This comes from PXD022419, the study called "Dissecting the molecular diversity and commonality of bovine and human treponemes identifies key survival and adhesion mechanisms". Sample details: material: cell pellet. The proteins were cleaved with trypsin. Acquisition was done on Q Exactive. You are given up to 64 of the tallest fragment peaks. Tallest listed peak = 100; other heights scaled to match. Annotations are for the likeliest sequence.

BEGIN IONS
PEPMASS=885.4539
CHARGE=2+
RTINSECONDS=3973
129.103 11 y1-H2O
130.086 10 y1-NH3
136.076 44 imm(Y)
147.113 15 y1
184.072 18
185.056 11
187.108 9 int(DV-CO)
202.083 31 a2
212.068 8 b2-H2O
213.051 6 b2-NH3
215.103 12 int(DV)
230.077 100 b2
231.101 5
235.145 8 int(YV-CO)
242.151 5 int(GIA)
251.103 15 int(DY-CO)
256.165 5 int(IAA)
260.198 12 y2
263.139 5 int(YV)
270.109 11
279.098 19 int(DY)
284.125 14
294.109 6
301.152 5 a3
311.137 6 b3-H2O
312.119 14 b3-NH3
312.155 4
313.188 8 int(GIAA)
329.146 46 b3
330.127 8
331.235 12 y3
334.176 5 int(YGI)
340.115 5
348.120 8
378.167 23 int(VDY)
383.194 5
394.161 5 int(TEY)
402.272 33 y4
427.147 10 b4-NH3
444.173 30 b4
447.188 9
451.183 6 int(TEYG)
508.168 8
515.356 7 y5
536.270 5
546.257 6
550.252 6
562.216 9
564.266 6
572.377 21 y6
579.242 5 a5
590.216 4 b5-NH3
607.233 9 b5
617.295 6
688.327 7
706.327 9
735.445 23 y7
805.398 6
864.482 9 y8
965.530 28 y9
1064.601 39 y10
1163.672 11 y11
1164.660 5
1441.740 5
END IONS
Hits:
- NDVDYVVTEYGIAALK: near certain
PTMs: none
Elemental formula: C80H124N18O27
Calculated mass: 1768.8883 Da
Precursor error: +2.8 ppm
Matched intensity: 79%
Backbone bonds with an ion: 14 of 15
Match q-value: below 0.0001
Source protein: 4-hydroxybutyrate CoA-transferase (HMPREF9195_01873, A0AA87NTL5)
Position in protein: 382-397
Measured neutral mass: 1768.893 Da
Order taken from the database: N1-D2